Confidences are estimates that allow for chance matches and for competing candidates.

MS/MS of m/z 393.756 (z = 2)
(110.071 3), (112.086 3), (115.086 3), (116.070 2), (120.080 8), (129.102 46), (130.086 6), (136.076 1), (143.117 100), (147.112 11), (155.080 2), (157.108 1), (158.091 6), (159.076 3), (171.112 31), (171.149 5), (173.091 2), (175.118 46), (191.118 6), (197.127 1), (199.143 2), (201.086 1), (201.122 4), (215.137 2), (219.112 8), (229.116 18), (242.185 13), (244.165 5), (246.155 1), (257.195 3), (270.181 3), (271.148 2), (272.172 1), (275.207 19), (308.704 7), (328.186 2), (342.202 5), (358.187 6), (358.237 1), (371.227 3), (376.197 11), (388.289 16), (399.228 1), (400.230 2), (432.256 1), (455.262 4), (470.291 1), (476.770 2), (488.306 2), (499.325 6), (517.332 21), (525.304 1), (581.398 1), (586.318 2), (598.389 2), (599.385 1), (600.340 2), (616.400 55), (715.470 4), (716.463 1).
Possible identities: {"AVVEIKK": "confident"}
Matched intensity: 73% | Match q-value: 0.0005 | Observed mass: 785.497 Da | Order not shown by the fragments: none
Fragment annotation: 129.102: y1-H2O, 130.086: y1-NH3, 143.117: a2, 147.112: y1, 171.112: b2, 171.149: int(VV-CO), 199.143: int(VV), 201.122: int(VE-CO), 229.116: int(VE), 242.185: a3, 257.195: y2-H2O, 270.181: b3, 275.207: y2, 308.704: y5 2+, 328.186: int(VVE), 342.202: int(VEI), 358.237: y6 2+, 371.227: a4, 388.289: y3, 399.228: b4, 499.325: y4-H2O, 517.332: y4, 598.389: y5-H2O, 616.400: y5, 715.470: y6

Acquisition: The protease here was trypsin. Fragmentation was carried out by HCD, with Orbitrap Exploris 480 as the instrument.